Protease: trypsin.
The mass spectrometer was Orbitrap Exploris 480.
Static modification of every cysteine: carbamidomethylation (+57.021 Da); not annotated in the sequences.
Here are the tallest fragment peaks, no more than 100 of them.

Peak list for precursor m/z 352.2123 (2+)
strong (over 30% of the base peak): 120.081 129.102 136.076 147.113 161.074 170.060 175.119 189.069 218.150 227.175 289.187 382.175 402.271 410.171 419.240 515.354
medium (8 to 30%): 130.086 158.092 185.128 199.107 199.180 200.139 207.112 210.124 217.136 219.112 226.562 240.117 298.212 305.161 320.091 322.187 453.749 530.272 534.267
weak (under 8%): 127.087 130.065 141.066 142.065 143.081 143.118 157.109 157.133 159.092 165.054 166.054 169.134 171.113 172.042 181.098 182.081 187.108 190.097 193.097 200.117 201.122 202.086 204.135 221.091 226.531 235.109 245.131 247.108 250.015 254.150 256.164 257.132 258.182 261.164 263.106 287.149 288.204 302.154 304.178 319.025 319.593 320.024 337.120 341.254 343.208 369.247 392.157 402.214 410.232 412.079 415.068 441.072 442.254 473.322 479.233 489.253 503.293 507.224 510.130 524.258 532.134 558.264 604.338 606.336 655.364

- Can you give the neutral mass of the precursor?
  A neutral mass of 702.410 Da follows from (m/z − 1.00728) × 2.

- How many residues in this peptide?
  Its length is 7 residues.

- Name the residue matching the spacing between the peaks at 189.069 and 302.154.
  The gap comes to 113.085. The residue that fits is leucine or isoleucine (L/I), residue mass 113.084.

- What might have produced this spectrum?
  GMLLAAK (confidence 95%)

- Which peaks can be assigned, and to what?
  129.10 [y1-H2O] | 130.09 [y1-NH3] | 147.11 [y1] | 161.07 [a2] | 189.07 [b2] | 200.14 [y2-H2O] | 201.12 [y2-NH3] | 218.15 [y2] | 256.16 [int. LAA] | 258.18 [y5²⁺] | 289.19 [y3] | 298.21 [int. LLA] | 302.15 [b3] | 343.21 [p-H2O²⁺] | 369.25 [int. LLAA] | 402.27 [y4] | 515.35 [y5]

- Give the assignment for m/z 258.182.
  m/z 258.182 is y5²⁺: the last 5 residues (LLAAK), charge 2+.

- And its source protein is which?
  Methionine--tRNA ligase (metG, H9UC66), residues 626 to 632.

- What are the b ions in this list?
  b2 and b3.

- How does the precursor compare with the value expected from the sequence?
  Calculated m/z: 352.2122; error: +0.3 ppm.